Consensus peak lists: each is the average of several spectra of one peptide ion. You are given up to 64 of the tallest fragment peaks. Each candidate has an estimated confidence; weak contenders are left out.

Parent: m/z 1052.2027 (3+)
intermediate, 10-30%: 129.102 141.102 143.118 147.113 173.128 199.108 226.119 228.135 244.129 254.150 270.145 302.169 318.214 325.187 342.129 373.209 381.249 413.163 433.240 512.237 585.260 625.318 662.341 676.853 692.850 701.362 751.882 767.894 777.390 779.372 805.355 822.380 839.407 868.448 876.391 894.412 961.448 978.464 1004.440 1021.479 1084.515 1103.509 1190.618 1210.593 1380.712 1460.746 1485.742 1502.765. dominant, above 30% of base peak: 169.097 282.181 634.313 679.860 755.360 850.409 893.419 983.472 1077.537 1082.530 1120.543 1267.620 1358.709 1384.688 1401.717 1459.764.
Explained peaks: [(147.113, "y1"), (894.412, "y7"), (244.129, "b2"), (585.260, "b5"), (755.360, "b7"), (868.448, "b8"), (983.472, "b9"), (1082.530, "b10"), (1210.593, "b11"), (1267.620, "b12"), (634.313, "b12^2"), (1380.712, "b13"), (129.102, "y1-H2O"), (805.355, "y6-H2O"), (876.391, "y7-H2O"), (1004.440, "y8-H2O"), (1103.509, "y9-H2O"), (1384.688, "y12-H2O"), (692.850, "y12-H2O^2"), (1485.742, "y13-H2O"), (226.119, "b2-H2O"), (625.318, "b12-H2O^2"), (767.894, "b15-H2O^2"), (270.145, "internal TPA"), (282.181, "internal PAI"), (302.169, "internal TVT"), (342.129, "internal PED"), (373.209, "internal ATVT"), (381.249, "internal PAIV"), (413.163, "internal PEDA"), (512.237, "internal PEDAV")]
Leading candidate: DKPEDAVLDVQGIATVTPAIVQAC[Carbamidomethyl]TQD[Carboxy]KK
How sure: fairly high, 90%
Chemical formula: C134H224N36O49S

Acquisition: Sample origin: Escherichia coli. The peptide ions were fragmented by HCD.